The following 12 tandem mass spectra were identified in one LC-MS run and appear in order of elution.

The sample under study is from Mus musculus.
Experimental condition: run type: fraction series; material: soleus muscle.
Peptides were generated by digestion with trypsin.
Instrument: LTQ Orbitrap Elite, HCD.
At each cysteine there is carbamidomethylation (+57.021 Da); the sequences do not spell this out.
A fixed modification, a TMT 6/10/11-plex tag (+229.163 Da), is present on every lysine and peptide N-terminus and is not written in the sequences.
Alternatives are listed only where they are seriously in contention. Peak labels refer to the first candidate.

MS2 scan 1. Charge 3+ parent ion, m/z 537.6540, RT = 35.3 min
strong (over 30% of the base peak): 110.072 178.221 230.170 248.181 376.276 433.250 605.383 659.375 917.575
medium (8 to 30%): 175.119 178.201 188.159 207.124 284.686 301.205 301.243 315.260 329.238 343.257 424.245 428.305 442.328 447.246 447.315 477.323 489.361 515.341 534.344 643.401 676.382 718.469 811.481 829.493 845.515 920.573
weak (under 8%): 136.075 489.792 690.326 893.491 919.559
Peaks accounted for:
110.072: imm(H)
230.170: intact tag
315.260: a1+
343.257: b1+
376.276: y1+
442.328: b2+
447.246: b6++
447.315: y2+
534.344: y3+
605.383: y4+
659.375: b4+
718.469: y5+
893.491: b6+
Ranking:
1. LVCGPHIASAK, 0.99
Monoisotopic mass: 1609.9380 Da
Backbone bonds with an ion: 8 of 10
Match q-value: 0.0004
Protein: Titin (Ttn, A2ASS6)

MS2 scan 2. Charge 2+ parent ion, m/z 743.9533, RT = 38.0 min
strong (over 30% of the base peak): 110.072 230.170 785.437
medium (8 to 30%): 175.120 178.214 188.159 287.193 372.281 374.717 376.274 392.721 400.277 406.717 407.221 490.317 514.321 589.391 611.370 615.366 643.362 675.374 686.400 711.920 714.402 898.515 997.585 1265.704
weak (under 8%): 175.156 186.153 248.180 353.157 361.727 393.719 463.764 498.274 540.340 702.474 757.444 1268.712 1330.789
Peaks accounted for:
230.170: intact tag
287.193: b1+
372.281: a2+
376.274: y1+
400.277: b2+
490.317: y2+
514.321: b3+
589.391: y3+
615.366: a4+
643.362: b4+
686.400: a5+
702.474: y4+
714.402: b5+
757.444: a6+
785.437: b6+
898.515: b7+
997.585: b8+
Ranking:
1. GLNEAAIVNK, 0.99
Monoisotopic mass: 1485.8921 Da
Backbone bonds with an ion: 9 of 9
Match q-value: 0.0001
Protein: Myomesin-1 (Myom1, Q62234)

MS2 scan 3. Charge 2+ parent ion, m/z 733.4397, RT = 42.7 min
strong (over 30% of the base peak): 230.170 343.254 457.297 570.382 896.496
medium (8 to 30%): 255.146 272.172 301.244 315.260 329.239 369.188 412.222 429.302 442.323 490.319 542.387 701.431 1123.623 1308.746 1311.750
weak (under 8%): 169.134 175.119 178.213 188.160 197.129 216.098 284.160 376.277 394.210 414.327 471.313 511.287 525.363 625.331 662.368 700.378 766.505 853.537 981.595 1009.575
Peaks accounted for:
169.134: internal PV-CO
175.119: y1+
197.129: internal PV
216.098: internal SQ
230.170: intact tag
255.146: y2-NH3+
272.172: y2+
284.160: internal PVS
315.260: a1+
343.254: b1+
369.188: y3-NH3+
412.222: internal PVSQ
429.302: a2+
457.297: b2+
511.287: internal PVSQV
542.387: a3+
570.382: b3+
625.331: internal PVSQVN
700.378: y6+
766.505: b5+
853.537: b6+
896.496: y8+
981.595: b7+
1009.575: y9+
1123.623: y10+
Ranking:
1. LNIPVSQVNPR, 0.99
Monoisotopic mass: 1464.8616 Da
Backbone bonds with an ion: 8 of 10
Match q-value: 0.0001

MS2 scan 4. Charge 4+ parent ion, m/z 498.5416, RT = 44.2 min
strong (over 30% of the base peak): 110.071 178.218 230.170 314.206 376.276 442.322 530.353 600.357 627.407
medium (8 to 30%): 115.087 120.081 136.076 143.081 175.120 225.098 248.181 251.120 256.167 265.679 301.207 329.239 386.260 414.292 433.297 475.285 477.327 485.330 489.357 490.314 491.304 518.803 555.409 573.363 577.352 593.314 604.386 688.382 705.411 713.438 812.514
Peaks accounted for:
110.071: imm(H)
230.170: intact tag
301.207: b1+
376.276: y1+
414.292: b2+
475.285: b7++
485.330: b3+
490.314: y2+
518.803: b8++
577.352: y3+
600.357: b4+
688.382: y4-NH3+
705.411: y4+
713.438: b5+
812.514: b6+
Ranking:
1. ALADLVHSHIQSNK, 0.99
Monoisotopic mass: 1990.1366 Da
Backbone bonds with an ion: 12 of 13
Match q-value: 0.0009
Protein: Ferrochelatase, mitochondrial (Fech, P22315)

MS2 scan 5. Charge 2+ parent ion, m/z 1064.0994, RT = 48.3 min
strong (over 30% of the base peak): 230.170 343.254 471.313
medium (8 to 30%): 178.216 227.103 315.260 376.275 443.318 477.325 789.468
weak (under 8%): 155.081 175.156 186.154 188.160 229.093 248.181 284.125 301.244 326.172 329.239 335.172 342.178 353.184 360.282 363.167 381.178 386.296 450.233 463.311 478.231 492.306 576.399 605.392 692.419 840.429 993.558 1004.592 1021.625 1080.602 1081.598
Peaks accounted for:
155.081: internal PG
227.103: internal PE
230.170: intact tag
284.125: internal GPE
315.260: a1+
326.172: internal PEV
343.254: b1+
376.275: y1+
381.178: internal PGPE
443.318: a2+
471.313: b2+
477.325: y2+
478.231: internal PPGPE
692.419: y4+
789.468: y5+
993.558: y7+
1080.602: y8+
Ranking:
1. LQPPGPEVSGFPSQTK, 0.99
Monoisotopic mass: 2126.1777 Da
Backbone bonds with an ion: 8 of 15
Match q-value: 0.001
Protein: Myotilin (Myot, Q9JIF9)

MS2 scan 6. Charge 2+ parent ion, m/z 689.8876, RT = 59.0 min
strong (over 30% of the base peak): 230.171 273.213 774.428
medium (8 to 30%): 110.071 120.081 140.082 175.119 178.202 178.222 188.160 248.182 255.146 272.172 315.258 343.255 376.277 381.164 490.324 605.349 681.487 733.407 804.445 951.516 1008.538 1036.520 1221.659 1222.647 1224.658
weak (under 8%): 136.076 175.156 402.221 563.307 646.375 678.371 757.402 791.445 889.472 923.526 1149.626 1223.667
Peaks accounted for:
120.081: imm(F)
175.119: y1+
230.171: intact tag
255.146: y2-NH3+
272.172: y2+
315.258: a1+
343.255: b1+
490.324: b2+
605.349: b3+
646.375: y6+
733.407: b4+
757.402: y7-NH3+
774.428: y7+
804.445: b5+
923.526: a6+
951.516: b6+
1008.538: b7+
1036.520: y9+
Ranking:
1. LFDQAFGVPR, 0.99
Monoisotopic mass: 1377.7608 Da
Backbone bonds with an ion: 9 of 9
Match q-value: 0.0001
Protein: Heat shock protein beta-1 (Hspb1, P14602)

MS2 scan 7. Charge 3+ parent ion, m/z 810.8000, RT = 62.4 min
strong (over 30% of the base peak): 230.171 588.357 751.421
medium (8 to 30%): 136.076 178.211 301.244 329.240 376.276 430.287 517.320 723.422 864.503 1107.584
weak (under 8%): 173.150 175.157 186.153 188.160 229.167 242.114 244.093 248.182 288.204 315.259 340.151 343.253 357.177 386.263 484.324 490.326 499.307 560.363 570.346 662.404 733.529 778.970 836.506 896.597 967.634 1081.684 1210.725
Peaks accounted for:
136.076: imm(Y)
230.171: intact tag
244.093: internal QD
301.244: a1+
329.240: b1+
357.177: internal LQD
376.276: y1+
430.287: b2+
484.324: y4++
499.307: b3-H2O+
517.320: b3+
560.363: a4+
570.346: b4-H2O+
588.357: b4+
662.404: y7++
723.422: a5+
733.529: y2+
751.421: b5+
836.506: a6+
864.503: b6+
896.597: y3+
967.634: y4+
1081.684: y5+
1107.584: b8+
1210.725: y6+
Ranking:
1. VTSAYLQDIENAYKK, 0.99
Monoisotopic mass: 2429.3775 Da
Backbone bonds with an ion: 13 of 14
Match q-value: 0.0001
Protein: NADH dehydrogenase [ubiquinone] 1 alpha subcomplex subunit 10, mitochondrial (Ndufa10, Q99LC3)

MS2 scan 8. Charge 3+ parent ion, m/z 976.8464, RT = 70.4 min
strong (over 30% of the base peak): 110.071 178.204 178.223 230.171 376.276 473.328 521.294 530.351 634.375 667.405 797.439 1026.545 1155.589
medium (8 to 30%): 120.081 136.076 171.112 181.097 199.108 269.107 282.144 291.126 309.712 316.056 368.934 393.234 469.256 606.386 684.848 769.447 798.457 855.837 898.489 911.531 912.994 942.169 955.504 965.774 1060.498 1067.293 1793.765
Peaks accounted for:
110.071: imm(H)
120.081: imm(F)
136.076: imm(Y)
171.112: internal PT-CO
181.097: internal PT-H2O
199.108: internal PT
230.171: intact tag
269.107: internal MH
376.276: y1+
393.234: b1+
473.328: y2+
521.294: b2+
530.351: y3+
606.386: a3+
634.375: b3+
667.405: y4+
769.447: a4+
797.439: b4+
798.457: y5+
898.489: b5+
911.531: y6+
955.504: b6+
1026.545: b7+
1155.589: b8+
Ranking:
1. YQLYTGAEPTTSEFTVLMHGPK, 0.99
Monoisotopic mass: 2927.5145 Da
Backbone bonds with an ion: 14 of 21
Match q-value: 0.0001
Protein: Sarcalumenin (Srl, Q7TQ48)

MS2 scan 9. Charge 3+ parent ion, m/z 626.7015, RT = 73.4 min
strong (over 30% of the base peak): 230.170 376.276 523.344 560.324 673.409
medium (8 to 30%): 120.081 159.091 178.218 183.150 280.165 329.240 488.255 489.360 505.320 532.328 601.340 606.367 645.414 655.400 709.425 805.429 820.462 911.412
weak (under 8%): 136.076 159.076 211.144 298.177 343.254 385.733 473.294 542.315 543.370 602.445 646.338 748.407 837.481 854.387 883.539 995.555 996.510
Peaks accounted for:
120.081: imm(F)
159.076: internal SA
159.091: imm(W)
183.150: internal LP-CO
211.144: internal LP
230.170: intact tag
280.165: internal SLP-H2O
298.177: internal SLP
329.240: b1+
376.276: y1+
473.294: b3+
523.344: y2+
532.328: a4+
542.315: b4-H2O+
560.324: b4+
645.414: a5+
655.400: b5-H2O+
673.409: b5+
709.425: y3+
820.462: y4-NH3+
837.481: y4+
883.539: b7+
995.555: y6+
Ranking:
1. VSGSLPISAQWFK, 0.99
Monoisotopic mass: 1877.0817 Da
Backbone bonds with an ion: 9 of 12
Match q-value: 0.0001
Protein: Titin (Ttn, A2ASS6)

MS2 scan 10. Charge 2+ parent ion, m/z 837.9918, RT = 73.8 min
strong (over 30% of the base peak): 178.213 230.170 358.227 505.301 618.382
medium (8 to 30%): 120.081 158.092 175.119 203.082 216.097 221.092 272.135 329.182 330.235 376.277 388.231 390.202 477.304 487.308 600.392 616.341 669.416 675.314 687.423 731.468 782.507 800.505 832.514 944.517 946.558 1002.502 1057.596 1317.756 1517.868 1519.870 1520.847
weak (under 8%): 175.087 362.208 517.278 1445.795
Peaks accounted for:
120.081: imm(F)
158.092: y1-NH3+
175.119: y1+
216.097: internal TN
230.170: intact tag
272.135: y3-NH3+
329.182: internal LTN
330.235: a1+
358.227: b1+
388.231: y4+
477.304: a2+
505.301: b2+
517.278: y5+
616.341: y6+
618.382: b3+
731.468: b4+
832.514: b5+
944.517: y9+
946.558: b6+
1057.596: y10+
1317.756: y12+
Ranking:
1. QFLLTNLVEVGGR, 0.99
Monoisotopic mass: 1673.9667 Da
Backbone bonds with an ion: 10 of 12
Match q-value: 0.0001
Protein: sn-1-specific diacylglycerol lipase ABHD11 (Abhd11, Q8K4F5)

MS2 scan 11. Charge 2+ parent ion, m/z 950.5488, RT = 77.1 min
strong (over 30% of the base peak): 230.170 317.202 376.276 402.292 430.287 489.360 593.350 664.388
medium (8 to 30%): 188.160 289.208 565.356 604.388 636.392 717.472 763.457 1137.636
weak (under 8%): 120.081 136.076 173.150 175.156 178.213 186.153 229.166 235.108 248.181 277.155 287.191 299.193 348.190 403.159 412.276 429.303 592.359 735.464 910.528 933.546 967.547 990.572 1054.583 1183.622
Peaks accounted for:
120.081: imm(F)
136.076: imm(Y)
230.170: intact tag
235.108: internal YA
277.155: internal IY
289.208: a1+
317.202: b1+
348.190: internal IYA
376.276: y1+
402.292: a2+
412.276: b2-H2O+
430.287: b2+
489.360: y2+
565.356: a3+
593.350: b3+
604.388: y3+
636.392: a4+
664.388: b4+
717.472: y4+
735.464: a5+
763.457: b5+
910.528: b6+
933.546: y6+
967.547: b7+
990.572: y7+
1054.583: b8+
1137.636: y8+
1183.622: b9+
Ranking:
1. SIYAVFGSEIDLK, 0.99
Monoisotopic mass: 1899.0759 Da
Backbone bonds with an ion: 12 of 12
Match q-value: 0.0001
Protein: Platelet glycoprotein 4 (Cd36, Q08857)

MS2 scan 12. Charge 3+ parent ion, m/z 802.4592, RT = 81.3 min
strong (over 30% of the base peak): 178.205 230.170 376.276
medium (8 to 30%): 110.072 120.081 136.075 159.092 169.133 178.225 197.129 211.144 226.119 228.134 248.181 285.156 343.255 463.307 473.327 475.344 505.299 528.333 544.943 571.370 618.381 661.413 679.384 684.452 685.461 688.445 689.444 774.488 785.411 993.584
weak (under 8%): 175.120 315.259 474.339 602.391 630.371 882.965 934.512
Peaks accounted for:
120.081: imm(F)
230.170: intact tag
376.276: y1+
475.344: y2+
505.299: b2+
618.381: b3+
661.413: y4+
774.488: y5+
934.512: b6+
Ranking:
1. QFLGQMTQLNQLLGEVK, 0.90
Monoisotopic mass: 2404.3554 Da
Backbone bonds with an ion: 7 of 16
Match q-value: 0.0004
Protein: Thrombospondin-4 (Thbs4, Q9Z1T2)